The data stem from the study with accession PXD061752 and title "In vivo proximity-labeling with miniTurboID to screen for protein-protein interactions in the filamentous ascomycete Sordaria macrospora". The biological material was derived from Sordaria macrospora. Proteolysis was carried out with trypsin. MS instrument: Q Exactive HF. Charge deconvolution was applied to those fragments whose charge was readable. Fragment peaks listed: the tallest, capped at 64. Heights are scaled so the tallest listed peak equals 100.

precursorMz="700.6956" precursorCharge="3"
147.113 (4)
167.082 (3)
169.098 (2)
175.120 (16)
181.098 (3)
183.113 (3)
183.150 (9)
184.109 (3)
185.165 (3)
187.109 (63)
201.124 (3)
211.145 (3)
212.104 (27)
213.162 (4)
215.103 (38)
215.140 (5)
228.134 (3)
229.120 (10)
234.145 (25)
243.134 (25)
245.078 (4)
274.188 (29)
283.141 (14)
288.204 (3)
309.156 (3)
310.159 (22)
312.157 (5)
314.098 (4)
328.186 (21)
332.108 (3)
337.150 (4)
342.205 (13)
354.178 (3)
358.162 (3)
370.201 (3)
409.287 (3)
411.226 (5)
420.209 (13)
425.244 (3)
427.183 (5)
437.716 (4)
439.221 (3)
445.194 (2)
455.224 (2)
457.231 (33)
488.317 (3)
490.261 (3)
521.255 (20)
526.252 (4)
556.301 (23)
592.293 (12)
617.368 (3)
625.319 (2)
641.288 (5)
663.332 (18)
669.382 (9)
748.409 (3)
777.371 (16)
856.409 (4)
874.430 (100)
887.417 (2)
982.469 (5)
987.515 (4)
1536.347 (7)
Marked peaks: y1 +K 147.113 | y2 +S 234.145 | y4 +GE 420.209 | y5 +T 521.255 | y6 +A 592.293 | y7 +A 663.332 | y8 +N 777.371 | y9 +P 874.430 | y9^2 437.716 | y10 +I 987.515 | b2 +DV 215.103 | b3 +L 328.186 | b4 +E 457.231 | b5 +V 556.301 | b6 +L 669.382 | y9-18 856.409 | b4-18 439.221 | b9-18 982.469 | a2 187.109 | internal SL-18 183.113 | internal IP-28 183.150 | internal PN-28 184.109 | internal VL-28 185.165 | internal SL 201.124 | internal IP 211.145 | internal PN 212.104 | internal VL 213.162 | internal LE-28 215.140 | internal EV 229.120 | internal LE 243.134 | internal DE 245.078 | internal PNA 283.141 | internal DES-18 314.098 | internal DES 332.108 | internal VLE 342.205 | internal PNAA 354.178 | internal LDE 358.162 | internal LDES 445.194 | internal PNAAT 455.224
First choice: DVLEVLDESLIPNAATGESK (confidence 0.99)
Formula: C90H150N22O35
Theoretical neutral mass: 2099.0634 Da
Mass error: +0.7 ppm
Bonds covered: 14 of 19
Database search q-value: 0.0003
Protein: 14-3-3 domain-containing protein (SMACR_04577, A0A8S9A2I6)
Position in protein: 79-98